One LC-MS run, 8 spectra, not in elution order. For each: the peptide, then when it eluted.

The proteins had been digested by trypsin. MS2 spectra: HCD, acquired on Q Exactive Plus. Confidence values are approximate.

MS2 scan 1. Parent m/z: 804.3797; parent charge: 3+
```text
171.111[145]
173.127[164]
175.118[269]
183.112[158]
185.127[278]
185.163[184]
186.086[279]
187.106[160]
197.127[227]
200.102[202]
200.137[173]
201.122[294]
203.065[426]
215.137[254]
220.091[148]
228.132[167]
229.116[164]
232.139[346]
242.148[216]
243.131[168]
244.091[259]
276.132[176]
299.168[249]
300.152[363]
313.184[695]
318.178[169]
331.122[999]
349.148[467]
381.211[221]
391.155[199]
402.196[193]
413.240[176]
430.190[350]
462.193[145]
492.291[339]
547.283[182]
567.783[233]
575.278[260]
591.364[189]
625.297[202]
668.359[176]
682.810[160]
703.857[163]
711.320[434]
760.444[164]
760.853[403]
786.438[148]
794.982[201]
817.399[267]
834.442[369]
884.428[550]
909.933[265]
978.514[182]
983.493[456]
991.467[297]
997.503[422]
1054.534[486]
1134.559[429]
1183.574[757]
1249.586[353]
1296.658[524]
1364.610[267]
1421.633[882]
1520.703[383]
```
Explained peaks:
* 175.118 = y1
* 232.139 = y2
* 492.291 = y4
* 834.442 = y7
* 997.503 = y8
* 1134.559 = y9
* 567.783 = y9²⁺
* 1249.586 = y10
* 625.297 = y10²⁺
* 1364.610 = y11
* 682.810 = y11²⁺
* 1421.633 = y12
* 711.320 = y12²⁺
* 1520.703 = y13
* 760.853 = y13²⁺
* 817.399 = y14²⁺
* 909.933 = y16²⁺
* 991.467 = y17²⁺
* 203.065 = b2
* 331.122 = b3
* 430.190 = b4
* 402.196 = a4
* 171.111 = int. IG
* 186.086 = int. GQ
* 200.137 = int. QV-CO
* 201.122 = int. EV-CO
* 228.132 = int. QV
* 229.116 = int. EV
* 242.148 = int. QI
* 244.091 = int. DQ
* 299.168 = int. GQI
* 318.178 = int. FIG
* 349.148 = int. YGQ
Interpretation: SDQVYGQIVGN(+0.98)DHYNEVFIGR
ID confidence: 0.99
Close rivals: -
Elution time: 95.9 minutes

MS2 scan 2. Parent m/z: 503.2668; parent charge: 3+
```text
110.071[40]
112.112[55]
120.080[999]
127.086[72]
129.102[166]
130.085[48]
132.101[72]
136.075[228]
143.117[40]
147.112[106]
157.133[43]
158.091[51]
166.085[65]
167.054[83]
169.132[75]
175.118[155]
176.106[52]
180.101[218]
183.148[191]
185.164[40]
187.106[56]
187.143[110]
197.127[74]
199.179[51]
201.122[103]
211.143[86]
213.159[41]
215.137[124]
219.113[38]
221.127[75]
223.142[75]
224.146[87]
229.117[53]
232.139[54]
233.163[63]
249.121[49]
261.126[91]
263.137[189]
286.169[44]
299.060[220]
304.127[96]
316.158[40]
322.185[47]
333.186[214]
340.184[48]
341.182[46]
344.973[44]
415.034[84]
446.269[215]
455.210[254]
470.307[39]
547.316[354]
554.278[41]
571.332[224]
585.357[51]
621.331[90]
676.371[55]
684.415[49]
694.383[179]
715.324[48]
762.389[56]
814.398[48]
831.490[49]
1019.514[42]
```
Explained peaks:
* 175.118 = y1
* 232.139 = y2
* 333.186 = y3
* 446.269 = y4
* 547.316 = y5
* 694.383 = y6
* 261.126 = b2
* 715.324 = b6
* 814.398 = b7
* 158.091 = y1-NH3
* 316.158 = y3-NH3
* 676.371 = y6-H2O
* 1019.514 = y9-H2O
* 197.127 = b2-CH4SO
* 340.184 = int. PIE
* 455.210 = int. PIED
* 554.278 = int. PIEDV
* 120.080 = immonium F
Interpretation: LM(+15.99)PIEDVFTITGR
ID confidence: 0.99
Close rivals: -
Elution time: 108.1 minutes

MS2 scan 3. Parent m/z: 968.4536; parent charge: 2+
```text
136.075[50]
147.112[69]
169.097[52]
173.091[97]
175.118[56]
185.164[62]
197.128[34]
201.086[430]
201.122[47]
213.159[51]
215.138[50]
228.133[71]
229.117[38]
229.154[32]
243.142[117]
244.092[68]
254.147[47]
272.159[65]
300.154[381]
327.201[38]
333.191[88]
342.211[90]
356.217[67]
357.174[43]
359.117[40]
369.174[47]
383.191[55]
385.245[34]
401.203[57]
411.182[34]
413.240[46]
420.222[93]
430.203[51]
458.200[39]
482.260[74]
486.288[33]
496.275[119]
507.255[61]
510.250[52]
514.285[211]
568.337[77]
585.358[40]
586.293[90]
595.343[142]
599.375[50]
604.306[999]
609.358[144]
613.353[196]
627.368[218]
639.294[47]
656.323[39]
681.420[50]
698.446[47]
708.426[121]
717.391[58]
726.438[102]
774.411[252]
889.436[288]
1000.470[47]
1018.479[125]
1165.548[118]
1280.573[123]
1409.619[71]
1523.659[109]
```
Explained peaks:
* 147.112 = y1
* 333.191 = y2
* 420.222 = y3
* 507.255 = y4
* 604.306 = y5
* 717.391 = y6
* 774.411 = y7
* 889.436 = y8
* 1018.479 = y9
* 1165.548 = y10
* 1280.573 = y11
* 1409.619 = y12
* 1523.659 = y13
* 201.086 = b2
* 300.154 = b3
* 413.240 = b4
* 656.323 = b6
* 586.293 = y5-H2O
* 1000.470 = y9-H2O
* 510.250 = b5-NH3
* 639.294 = b6-NH3
* 173.091 = a2
* 272.159 = a3
* 385.245 = a4
* 185.164 = int. VL-CO
* 201.122 = int. EV-CO
* 213.159 = int. VL
* 228.133 = int. LN
* 229.117 = int. EV
* 244.092 = int. NE
* 327.201 = int. VLN
* 357.174 = int. LNE
* 359.117 = int. NED
* 383.191 = int. N(+0.98)GIP
* 458.200 = int. PSSW
Interpretation: AEVLNEDFEN(+0.98)GIPSSWK
ID confidence: 0.99
Close rivals: -
Elution time: 99.2 minutes

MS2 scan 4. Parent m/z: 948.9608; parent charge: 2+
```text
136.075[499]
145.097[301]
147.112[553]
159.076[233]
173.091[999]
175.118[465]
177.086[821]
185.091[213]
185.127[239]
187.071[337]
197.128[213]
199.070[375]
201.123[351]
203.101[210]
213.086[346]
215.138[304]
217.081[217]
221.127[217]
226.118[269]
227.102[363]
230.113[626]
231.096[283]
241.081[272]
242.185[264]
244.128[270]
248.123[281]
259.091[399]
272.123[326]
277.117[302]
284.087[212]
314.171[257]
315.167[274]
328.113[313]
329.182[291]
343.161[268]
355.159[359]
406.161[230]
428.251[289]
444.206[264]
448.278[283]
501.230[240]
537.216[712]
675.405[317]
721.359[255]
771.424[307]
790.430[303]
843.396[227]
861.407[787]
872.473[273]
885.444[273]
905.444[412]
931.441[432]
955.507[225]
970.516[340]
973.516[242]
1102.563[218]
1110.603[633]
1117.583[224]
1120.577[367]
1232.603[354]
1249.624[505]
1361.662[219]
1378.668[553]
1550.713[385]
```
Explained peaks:
* 177.086 = y2
* 248.123 = y3
* 242.185 = b2
* 428.251 = b4
* 771.424 = b7
* 872.473 = b8
* 973.516 = b9
* 1120.577 = b10
* 1249.624 = b11
* 1378.668 = b12
* 1550.713 = b14
* 159.076 = y2-H2O
* 230.113 = y3-H2O
* 329.182 = y4-H2O
* 501.230 = y6-H2O
* 955.507 = b9-H2O
* 1102.563 = b10-H2O
* 1232.603 = b11-NH3
* 272.123 = int. DGV
* 315.167 = int. KEG
* 343.161 = int. DGVA
* 406.161 = int. FEE
Interpretation: IKEGLTETTFEEDGVATG
ID confidence: 0.99
Close rivals: -
Elution time: 73.1 minutes

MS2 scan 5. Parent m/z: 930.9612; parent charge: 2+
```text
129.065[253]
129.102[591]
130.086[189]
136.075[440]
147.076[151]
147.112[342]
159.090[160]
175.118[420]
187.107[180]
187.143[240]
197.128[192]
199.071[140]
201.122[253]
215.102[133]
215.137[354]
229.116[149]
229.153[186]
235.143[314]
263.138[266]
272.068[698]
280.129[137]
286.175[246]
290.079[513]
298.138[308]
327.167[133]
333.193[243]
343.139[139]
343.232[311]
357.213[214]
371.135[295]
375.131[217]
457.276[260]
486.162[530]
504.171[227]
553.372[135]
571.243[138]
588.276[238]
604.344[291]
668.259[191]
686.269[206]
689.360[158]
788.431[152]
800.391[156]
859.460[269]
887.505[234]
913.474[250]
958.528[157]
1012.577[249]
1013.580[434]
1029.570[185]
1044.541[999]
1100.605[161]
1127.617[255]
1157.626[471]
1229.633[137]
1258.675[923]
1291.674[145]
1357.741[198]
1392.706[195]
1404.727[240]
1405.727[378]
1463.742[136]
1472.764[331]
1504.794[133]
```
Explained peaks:
* 147.112 = y1
* 343.232 = y3
* 457.276 = y4
* 604.344 = y5
* 1044.541 = y9
* 1157.626 = y10
* 1258.675 = y11
* 1357.741 = y12
* 1472.764 = y13
* 290.079 = b2
* 504.171 = b4
* 129.102 = y1-H2O
* 130.086 = y1-NH3
* 229.153 = y2-NH3
* 913.474 = y8-NH3
* 272.068 = b2-H2O
* 371.135 = b3-H2O
* 486.162 = b4-H2O
* 187.107 = int. VN(+0.98)-CO
* 187.143 = int. TI-CO
* 197.128 = int. PV
* 201.122 = int. VT
* 215.102 = int. VN(+0.98)
* 215.137 = int. TI
* 327.167 = int. PTQ
* 375.131 = int. C(+57.02)VN(+0.98)
* 588.276 = int. PTQFN
Interpretation: EC(+57.02)VN(+0.98)VTINPTQFNPVK
ID confidence: 0.99
Close rivals: -
Elution time: 98.0 minutes

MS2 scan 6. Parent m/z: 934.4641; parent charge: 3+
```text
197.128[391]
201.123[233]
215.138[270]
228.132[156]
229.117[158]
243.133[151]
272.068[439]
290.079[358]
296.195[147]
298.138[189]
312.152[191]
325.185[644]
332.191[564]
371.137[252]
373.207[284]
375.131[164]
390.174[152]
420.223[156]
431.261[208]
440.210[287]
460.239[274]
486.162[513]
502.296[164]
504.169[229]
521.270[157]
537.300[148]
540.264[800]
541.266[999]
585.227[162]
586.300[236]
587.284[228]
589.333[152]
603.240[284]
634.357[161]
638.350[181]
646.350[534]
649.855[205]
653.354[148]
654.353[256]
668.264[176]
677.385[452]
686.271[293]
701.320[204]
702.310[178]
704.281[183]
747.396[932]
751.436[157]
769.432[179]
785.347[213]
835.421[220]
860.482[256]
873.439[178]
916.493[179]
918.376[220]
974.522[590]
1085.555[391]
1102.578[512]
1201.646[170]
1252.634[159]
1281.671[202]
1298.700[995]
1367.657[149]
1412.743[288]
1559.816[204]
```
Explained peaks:
* 332.191 = y3
* 431.261 = y4
* 502.296 = y5
* 589.333 = y6
* 646.350 = y7
* 747.396 = y8
* 860.482 = y9
* 974.522 = y10
* 1102.578 = y11
* 1201.646 = y12
* 1298.700 = y13
* 649.855 = y13²⁺
* 1412.743 = y14
* 1559.816 = y15
* 290.079 = b2
* 504.169 = b4
* 603.240 = b5
* 704.281 = b6
* 918.376 = b8
* 1085.555 = y11-NH3
* 1281.671 = y13-NH3
* 272.068 = b2-H2O
* 371.137 = b3-H2O
* 486.162 = b4-H2O
* 585.227 = b5-H2O
* 686.271 = b6-H2O
* 785.347 = b7-H2O
* 197.128 = int. PV
* 201.123 = int. VT
* 215.138 = int. LT
* 228.132 = int. VQ
* 312.152 = int. VDP
* 325.185 = int. PVQ
* 375.131 = int. C(+57.02)VN(+0.98)
* 390.174 = int. QFN
* 440.210 = int. DPVQ
* 653.354 = int. PVQNLT
Interpretation: EC(+57.02)VN(+0.98)VTVDPVQFNPVQNLTGSAVGQK
ID confidence: 0.99
Close rivals: -
Elution time: 112.4 minutes

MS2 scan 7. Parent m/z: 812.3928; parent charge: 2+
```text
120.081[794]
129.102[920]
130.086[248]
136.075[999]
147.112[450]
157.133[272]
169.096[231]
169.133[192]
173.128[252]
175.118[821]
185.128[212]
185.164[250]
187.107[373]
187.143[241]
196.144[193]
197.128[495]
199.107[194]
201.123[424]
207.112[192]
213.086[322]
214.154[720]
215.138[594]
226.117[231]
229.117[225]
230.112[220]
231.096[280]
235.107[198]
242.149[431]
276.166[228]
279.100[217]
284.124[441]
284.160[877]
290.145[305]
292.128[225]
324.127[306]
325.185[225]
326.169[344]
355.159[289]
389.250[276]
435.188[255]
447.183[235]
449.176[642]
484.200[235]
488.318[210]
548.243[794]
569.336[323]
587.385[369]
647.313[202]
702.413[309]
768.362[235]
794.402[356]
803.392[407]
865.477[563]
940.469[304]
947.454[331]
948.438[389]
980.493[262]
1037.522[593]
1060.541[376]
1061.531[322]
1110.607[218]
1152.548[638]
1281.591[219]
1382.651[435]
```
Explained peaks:
* 175.118 = y1
* 276.166 = y2
* 389.250 = y3
* 488.318 = y4
* 587.385 = y5
* 702.413 = y6
* 865.477 = y7
* 980.493 = y8
* 1037.522 = y9
* 1152.548 = y10
* 1281.591 = y11
* 1382.651 = y12
* 242.149 = b2
* 325.185 = b3-H2O
* 326.169 = b3-NH3
* 214.154 = a2
* 803.392 = precursor-H2O²⁺
* 136.075 = immonium Y
Interpretation: QITEN(+0.98)GN(+0.98)YDVVITR
ID confidence: 0.99
Close rivals: -
Elution time: 72.5 minutes

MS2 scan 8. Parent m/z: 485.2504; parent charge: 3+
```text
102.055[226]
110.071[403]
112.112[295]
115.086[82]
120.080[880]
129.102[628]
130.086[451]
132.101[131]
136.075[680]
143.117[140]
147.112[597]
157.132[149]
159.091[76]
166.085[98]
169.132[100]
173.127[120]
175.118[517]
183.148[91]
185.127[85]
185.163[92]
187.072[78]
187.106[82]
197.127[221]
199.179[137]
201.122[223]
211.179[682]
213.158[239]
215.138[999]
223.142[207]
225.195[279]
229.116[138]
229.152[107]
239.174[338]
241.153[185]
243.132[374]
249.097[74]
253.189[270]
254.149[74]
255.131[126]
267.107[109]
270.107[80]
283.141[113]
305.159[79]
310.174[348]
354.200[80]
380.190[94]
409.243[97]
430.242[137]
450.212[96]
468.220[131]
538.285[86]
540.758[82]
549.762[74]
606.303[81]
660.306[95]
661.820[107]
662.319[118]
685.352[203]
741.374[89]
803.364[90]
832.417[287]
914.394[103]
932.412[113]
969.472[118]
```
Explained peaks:
* 147.112 = y1
* 310.174 = y2
* 409.243 = y3
* 538.285 = y4
* 685.352 = y5
* 832.417 = y6
* 969.472 = y7
* 549.762 = y8²⁺
* 606.303 = y9²⁺
* 243.132 = b2
* 129.102 = y1-H2O
* 130.086 = y1-NH3
* 540.758 = y8-H2O²⁺
* 661.820 = y10-H2O²⁺
* 450.212 = b7-NH3²⁺
* 215.138 = a2
* 201.122 = int. EV-CO
* 229.116 = int. EV
* 267.107 = int. Q(+0.98)H
* 380.190 = int. IQ(+0.98)H
* 102.055 = immonium E
* 110.071 = immonium H
* 120.080 = immonium F
* 136.075 = immonium Y
* 662.319 = y10-H2O²⁺+i
Interpretation: LEIQ(+0.98)HFFEVYK
ID confidence: 0.99
Close rivals: -
Elution time: 102.7 minutes